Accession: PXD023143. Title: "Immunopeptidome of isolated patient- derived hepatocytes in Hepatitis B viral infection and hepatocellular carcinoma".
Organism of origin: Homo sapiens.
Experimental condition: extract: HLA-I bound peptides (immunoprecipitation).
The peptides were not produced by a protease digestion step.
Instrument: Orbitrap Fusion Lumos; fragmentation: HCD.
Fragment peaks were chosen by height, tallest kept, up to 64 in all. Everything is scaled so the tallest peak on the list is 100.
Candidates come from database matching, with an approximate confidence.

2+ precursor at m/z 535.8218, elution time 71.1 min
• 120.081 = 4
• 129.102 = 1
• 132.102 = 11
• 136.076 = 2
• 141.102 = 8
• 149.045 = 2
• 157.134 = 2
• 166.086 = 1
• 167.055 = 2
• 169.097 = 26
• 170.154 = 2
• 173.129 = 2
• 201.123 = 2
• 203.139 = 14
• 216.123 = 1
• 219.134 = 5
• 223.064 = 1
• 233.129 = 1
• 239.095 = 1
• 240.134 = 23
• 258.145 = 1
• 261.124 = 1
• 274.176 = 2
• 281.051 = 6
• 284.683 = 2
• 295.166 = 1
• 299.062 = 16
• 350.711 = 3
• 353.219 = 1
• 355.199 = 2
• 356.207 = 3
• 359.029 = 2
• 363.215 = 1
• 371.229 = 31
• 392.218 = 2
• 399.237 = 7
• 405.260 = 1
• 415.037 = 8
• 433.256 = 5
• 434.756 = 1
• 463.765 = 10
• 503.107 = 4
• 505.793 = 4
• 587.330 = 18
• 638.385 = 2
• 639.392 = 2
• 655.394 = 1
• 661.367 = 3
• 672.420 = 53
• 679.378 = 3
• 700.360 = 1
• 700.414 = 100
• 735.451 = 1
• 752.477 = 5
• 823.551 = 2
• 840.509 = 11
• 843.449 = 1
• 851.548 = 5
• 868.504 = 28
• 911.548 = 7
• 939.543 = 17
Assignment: RLYPGIPAAL (99%)
Precursor error: +0.6 ppm
Cleavages seen: 6 of 9
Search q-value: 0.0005
Organism: Homo sapiens
Measured neutral mass: 1069.629 Da
Fragment ions: 700.414 b6; 672.420 a6; 371.229 y4; 868.504 b8; 169.097 int. PA; 240.134 int. PAA; 587.330 b5; 939.543 b9; 203.139 y2; 840.509 a8; 132.102 y1; 141.102 int. PA-CO; 399.237 b7++; 911.548 a9; 433.256 b3; 350.711 b6++; 136.076 immonium Y; 274.176 y3; 638.385 y7; 434.756 b8++; 233.129 int. YP-CO; 405.260 a3; 353.219 y4-H2O; 261.124 int. YP